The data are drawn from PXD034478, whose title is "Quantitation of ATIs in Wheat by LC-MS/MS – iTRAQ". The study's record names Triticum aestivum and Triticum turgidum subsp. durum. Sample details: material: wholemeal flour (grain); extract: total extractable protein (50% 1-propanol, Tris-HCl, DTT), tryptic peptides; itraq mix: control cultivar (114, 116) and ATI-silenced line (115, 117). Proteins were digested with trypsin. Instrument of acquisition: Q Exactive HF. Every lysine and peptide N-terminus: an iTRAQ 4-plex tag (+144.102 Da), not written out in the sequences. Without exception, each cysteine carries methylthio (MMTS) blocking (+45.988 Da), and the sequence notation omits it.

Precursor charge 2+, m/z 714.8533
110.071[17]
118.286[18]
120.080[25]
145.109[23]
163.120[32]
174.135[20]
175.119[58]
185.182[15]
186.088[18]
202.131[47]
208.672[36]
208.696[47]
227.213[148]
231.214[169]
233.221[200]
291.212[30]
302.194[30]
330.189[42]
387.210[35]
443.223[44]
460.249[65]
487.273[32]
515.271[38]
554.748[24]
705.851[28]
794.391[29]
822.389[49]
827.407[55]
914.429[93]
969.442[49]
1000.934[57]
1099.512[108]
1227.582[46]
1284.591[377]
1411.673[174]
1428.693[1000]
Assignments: y1 = 175.119, y4 = 460.249, y7 = 827.407, y8 = 914.429, y10 = 1099.512, y11 = 1227.582, b1 = 202.131, b2 = 330.189, b3 = 387.210, b4 = 515.271, b7 = 822.389, b8 = 969.442, y4-NH3 = 443.223, a1 = 174.135, a2 = 302.194, a4 = 487.273, a7 = 794.391, p-H2O^2 = 705.851, p = 1428.693, imm F = 120.080, whole tag = 145.109
Putative peptide: GQGQSGYFPTSR
Certainty: 0.99
Alternatives: none found
Molecular formula: C59[13C]3H93N18[15N]O20
Error: +0.4 ppm
Matched intensity: 58%
Bond coverage: 8 of 11
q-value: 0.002
Measured neutral mass: 1427.692 Da